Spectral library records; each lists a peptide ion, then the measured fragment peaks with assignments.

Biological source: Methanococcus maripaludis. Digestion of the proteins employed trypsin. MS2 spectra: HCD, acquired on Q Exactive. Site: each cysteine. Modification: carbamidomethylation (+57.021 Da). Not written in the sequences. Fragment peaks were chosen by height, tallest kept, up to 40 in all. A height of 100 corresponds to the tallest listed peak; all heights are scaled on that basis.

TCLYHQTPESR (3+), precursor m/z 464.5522
101.0715=19 (immonium Q)
110.0719=95 (immonium H)
119.0819=65
127.0870=61
128.0708=12
129.1025=31
136.0759=22 (immonium Y)
145.0974=13
175.1193=55 (y1+)
186.1243=13
216.3835=37
227.0485=15
234.0909=13 (a2+)
235.1192=17
244.6274=20 (y4++)
246.1273=25
262.0868=32 (b2+)
262.1517=58 (y2+)
266.1253=15 (internal HQ)
301.1297=31 (internal YH)
303.3914=17
316.6717=21
322.1867=40
361.0267=17
410.1903=12
414.2106=12
418.7057=14 (y7-H2O++)
427.7104=43 (y7++)
456.1935=22
488.2476=100 (y4+)
509.2402=20 (y8++)
535.2834=22
565.7839=21 (y9++)
589.2945=44 (y5+)
632.3383=35
637.2866=12 (y10-NH3++)
645.7965=16 (y10++)
700.3309=16 (y6-NH3+)
717.3538=57 (y6+)
854.4104=19 (y7+)
Match probability: 0.99

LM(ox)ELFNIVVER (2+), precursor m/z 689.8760
110.0718=11
115.0872=8
120.0811=25 (immonium F)
123.0808=13
127.0870=33
129.1027=22
136.0762=24
143.0820=10
159.0919=17
169.1338=14
171.1132=9
175.1195=40 (y1+)
178.0537=8
180.1023=100
185.1650=9
197.1290=30 (b2-CH4SO+)
199.1806=7
201.1240=8
214.1187=10
216.0981=9
228.1351=7 (internal NI)
242.1505=15
244.1009=14
261.1272=33 (b2+)
277.0856=18 (internal M(ox)E)
303.3969=32
304.1624=7 (y2+)
311.1709=7
313.1876=7
326.1712=15 (b3-CH4SO+)
390.1697=49 (b3+)
403.2315=14 (y3+)
502.2991=29 (y4+)
615.3837=13 (y5+)
657.8763=11 (parent-CH4SO++)
729.4271=39 (y6+)
858.4401=13
876.4952=65 (y7+)
989.5815=39 (y8+)
1118.6230=96 (y9+)
Match probability: 0.99